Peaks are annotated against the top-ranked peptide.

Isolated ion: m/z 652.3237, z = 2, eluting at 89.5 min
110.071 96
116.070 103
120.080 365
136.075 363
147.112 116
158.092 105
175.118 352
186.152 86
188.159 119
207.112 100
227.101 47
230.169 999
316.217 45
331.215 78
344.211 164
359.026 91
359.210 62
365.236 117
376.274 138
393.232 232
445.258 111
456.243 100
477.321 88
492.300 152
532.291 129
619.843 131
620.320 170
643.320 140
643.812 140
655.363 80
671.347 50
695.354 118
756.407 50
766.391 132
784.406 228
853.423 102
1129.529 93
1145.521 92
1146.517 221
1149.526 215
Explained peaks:
m/z 175.118: y1
m/z 344.211: b1
m/z 445.258: b2
m/z 532.291: b3
m/z 695.354: b4
m/z 766.391: b5
m/z 853.423: b6
m/z 1129.529: b8
m/z 158.092: y1-NH3
m/z 316.217: a1
m/z 643.320: p-H2O(2+)
m/z 643.812: p-NH3(2+)
m/z 120.080: immonium F
m/z 136.075: immonium Y
m/z 230.169: cleaved tag
Possible sequences:
1. [+229.1629]-NTSYASFER [secure]
Molecular formula: C54[13C]4H87N14[15N]O19 | Matched intensity: 53% | Backbone bonds with an ion: 7 of 8 | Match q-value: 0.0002 | Observed mass: 1302.633 Da | Residues the ladder does not order: F7-E8

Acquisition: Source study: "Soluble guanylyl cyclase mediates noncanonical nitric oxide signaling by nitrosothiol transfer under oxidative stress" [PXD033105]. The study covers Mus musculus and Rattus norvegicus. The digest was prepared with trypsin. Analysis was carried out on Q Exactive HF.